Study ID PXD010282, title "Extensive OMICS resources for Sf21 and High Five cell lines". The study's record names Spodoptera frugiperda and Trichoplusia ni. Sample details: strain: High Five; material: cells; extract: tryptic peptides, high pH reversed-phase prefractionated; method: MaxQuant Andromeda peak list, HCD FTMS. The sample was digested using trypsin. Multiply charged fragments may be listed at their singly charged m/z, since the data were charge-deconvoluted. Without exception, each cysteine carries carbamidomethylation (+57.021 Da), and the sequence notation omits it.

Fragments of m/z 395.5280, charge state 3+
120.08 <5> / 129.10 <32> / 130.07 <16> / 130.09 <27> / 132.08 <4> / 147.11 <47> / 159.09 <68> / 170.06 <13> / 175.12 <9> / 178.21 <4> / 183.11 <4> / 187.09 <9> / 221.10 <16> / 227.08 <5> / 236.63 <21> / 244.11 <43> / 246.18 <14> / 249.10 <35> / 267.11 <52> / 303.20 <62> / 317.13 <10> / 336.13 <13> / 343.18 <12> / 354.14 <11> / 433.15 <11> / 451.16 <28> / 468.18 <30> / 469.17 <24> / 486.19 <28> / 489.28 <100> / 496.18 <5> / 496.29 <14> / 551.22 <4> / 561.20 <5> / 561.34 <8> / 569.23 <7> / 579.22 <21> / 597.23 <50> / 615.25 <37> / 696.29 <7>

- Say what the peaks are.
  489.28 (y4), 159.09 (imm. W), 303.20 (y3), 267.11 (b2), 597.23 (b5), 147.11 (y1), 244.11 (int. WG), 249.10 (b2-H2O), 129.10 (y1-H2O), 468.18 (int. HSDQ), 451.16 (b4-H2O), 130.09 (y1-NH3), 469.17 (b4), 579.22 (b5-H2O), 236.63 (y4-NH3++), 246.18 (y2), 336.13 (b3-H2O), 343.18 (int. VWG), 354.14 (b3), 696.29 (b6), 569.23 (a5)

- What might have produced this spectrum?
    EHSDQVWGVK, probability 0.99

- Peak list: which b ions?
  b2, b3, b4, b5 and b6.